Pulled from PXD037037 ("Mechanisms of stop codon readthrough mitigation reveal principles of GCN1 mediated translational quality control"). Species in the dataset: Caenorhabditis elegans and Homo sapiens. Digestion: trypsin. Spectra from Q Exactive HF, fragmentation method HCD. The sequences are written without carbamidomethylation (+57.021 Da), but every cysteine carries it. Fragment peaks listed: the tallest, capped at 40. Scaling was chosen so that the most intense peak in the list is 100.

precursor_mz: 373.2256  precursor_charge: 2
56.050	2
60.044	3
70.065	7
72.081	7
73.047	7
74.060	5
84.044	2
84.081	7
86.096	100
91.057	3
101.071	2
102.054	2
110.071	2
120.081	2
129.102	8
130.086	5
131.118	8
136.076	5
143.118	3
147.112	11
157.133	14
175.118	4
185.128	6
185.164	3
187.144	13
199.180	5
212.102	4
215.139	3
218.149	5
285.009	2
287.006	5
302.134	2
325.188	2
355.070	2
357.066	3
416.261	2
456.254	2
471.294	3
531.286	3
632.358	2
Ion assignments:
y1+ 147.112
y2+ 218.149
y6+ 632.358
b2+ 185.128
y1-H2O+ 129.102
y1-NH3+ 130.086
a2+ 157.133
int. TL-CO 187.144
int. TL 215.139
int. AET 302.134
imm T 74.060
imm E-H2O 84.044
imm K-NH3 84.081
imm L/I 86.096
imm E 102.054
Suggested sequence: LAETLAK 0.75 or TLAEIAK 0.10 or TAELLAK 0.10